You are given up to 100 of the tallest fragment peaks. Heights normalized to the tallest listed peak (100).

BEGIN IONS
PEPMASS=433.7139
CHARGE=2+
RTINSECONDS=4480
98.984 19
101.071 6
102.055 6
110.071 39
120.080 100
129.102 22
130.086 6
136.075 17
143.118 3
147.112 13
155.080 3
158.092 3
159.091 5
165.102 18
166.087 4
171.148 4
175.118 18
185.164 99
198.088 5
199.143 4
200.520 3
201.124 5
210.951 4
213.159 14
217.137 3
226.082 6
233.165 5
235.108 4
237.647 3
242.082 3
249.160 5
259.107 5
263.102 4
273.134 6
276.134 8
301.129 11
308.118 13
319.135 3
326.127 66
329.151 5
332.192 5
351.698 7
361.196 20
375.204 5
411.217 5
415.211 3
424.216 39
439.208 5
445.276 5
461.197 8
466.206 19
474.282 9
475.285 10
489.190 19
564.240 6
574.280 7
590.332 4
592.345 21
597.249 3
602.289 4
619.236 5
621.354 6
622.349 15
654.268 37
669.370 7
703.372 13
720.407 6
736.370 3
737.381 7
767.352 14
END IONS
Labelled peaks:
y1	166.087
y2	329.151
y3	466.206
y4	597.249
y5	654.268
y6	767.352
b2	213.159
a2	185.164
int GMH	326.127
int IGMH	439.208
int GMHY	489.190
immonium H	110.071
immonium F	120.080
immonium Y	136.075
Interpretation: VIGMHYF, probability 90%
Modified residues: none
Elemental formula: C42H59N9O9S
Theoretical neutral mass: 865.4156 Da
Error: -2.8 ppm
Explained intensity: 50%
Cleavages seen: 6 of 6
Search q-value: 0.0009
Protein: Trifunctional enzyme subunit alpha, mitochondrial (Hadha, G3GXQ3)

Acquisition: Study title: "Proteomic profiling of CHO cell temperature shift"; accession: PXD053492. Source organism: Cricetulus griseus. The study asks how lowering culture temperature changes the proteome of a monoclonal antibody-producing CHO-K1 cell line. Shake-flask cultures were grown at 37 °C, and after 48 h some flasks were shifted to 31 °C while the others stayed at 37 °C. Cells were sampled for label-free LC-MS/MS proteomics. Conditions of this sample: strain: CHO-K1 (monoclonal antibody producing); material: cells; medium: SFM-II; treatment: 37 °C (no shift). Digestion of the proteins employed trypsin. Setup: Orbitrap Eclipse, HCD.